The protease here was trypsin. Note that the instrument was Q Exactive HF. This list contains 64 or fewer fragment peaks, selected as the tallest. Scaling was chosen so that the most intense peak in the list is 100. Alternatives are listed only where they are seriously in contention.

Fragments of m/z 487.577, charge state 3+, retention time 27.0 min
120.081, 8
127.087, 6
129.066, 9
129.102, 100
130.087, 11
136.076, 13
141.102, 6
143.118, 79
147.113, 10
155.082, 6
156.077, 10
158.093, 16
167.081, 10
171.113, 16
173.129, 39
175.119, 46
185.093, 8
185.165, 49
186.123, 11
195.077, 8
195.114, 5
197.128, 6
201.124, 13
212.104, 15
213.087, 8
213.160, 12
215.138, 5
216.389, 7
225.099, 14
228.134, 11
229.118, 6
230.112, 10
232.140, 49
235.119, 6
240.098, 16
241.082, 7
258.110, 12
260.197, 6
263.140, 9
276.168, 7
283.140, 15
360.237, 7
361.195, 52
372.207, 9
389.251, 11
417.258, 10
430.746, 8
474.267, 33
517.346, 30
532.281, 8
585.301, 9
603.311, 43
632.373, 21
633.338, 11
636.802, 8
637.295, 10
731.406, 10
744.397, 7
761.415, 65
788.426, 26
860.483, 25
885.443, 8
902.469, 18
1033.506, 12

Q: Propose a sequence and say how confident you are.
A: AVQEMNGKEIEGR (0.99)

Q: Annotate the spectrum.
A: 143.118 is a2+, 158.093 is y1-NH3+, 171.113 is b2+, 175.119 is y1+, 232.140 is y2+, 474.267 is y4+, 585.301 is y5-H2O+, 603.311 is y5+, 636.802 is y11-H2O++, 637.295 is y11-NH3++, 731.406 is y6+, 788.426 is y7+, 885.443 is y8-NH3+, 902.469 is y8+, 1033.506 is y9+

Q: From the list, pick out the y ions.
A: y1, y2, y4, y5, y6, y7, y8 and y9.

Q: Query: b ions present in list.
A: b2.

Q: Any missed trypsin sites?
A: 1 in total, after K8.

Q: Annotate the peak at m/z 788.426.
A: m/z 788.426 is identified as y7+, representing the last 7 residues (GKEIEGR), charge 1+.